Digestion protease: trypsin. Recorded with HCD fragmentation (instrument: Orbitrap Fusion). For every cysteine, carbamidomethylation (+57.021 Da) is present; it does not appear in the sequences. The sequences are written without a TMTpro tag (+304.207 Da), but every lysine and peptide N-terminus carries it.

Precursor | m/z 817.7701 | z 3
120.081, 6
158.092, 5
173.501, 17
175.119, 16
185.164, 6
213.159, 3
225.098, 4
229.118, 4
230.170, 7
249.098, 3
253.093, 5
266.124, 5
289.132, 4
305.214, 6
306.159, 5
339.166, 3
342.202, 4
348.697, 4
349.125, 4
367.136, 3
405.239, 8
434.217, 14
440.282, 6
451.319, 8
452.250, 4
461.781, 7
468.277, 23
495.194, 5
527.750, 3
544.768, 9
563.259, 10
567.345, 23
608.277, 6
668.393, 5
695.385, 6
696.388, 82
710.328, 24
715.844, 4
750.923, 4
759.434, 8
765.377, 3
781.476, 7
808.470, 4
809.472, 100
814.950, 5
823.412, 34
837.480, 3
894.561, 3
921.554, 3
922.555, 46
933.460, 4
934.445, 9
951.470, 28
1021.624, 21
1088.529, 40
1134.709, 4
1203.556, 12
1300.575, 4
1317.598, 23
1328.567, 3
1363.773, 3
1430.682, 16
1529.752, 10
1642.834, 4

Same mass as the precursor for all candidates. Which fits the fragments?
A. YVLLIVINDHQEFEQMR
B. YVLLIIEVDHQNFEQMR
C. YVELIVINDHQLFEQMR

C = YVELIVINDHQLFEQMR. Ion matches (b and y): 7 for A, 7 for B and 26 for C.

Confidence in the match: almost certain
Annotated peaks: y1 (175.119), y2 (306.159), y3 (434.217), y4 (563.259), y5 (710.328), y6 (823.412), y7 (951.470), y8 (1088.529), y8^2 (544.768), y9 (1203.556), y10 (1317.598), y11 (1430.682), y11^2 (715.844), y12 (1529.752), y12^2 (765.377), y13 (1642.834), b1 (468.277), b2 (567.345), b3 (696.388), b4 (809.472), b5 (922.555), b6 (1021.624), b7 (1134.709), b9 (1363.773), b10^2 (750.923), b11^2 (814.950), y1-17 (158.092), y2-17 (289.132), y7-18 (933.460), y7-17 (934.445), y10-17 (1300.575), a1 (440.282), a3 (668.393), a4 (781.476), a5 (894.561), internal-IV-28 (185.164), internal-IV (213.159), internal-DH-28 (225.098), internal-VE (229.118), internal-DH (253.093), internal-HQ (266.124), internal-VEL (342.202), internal-NDH (367.136), internal-NDHQ (495.194), imm(F) (120.081), whole tag (305.214)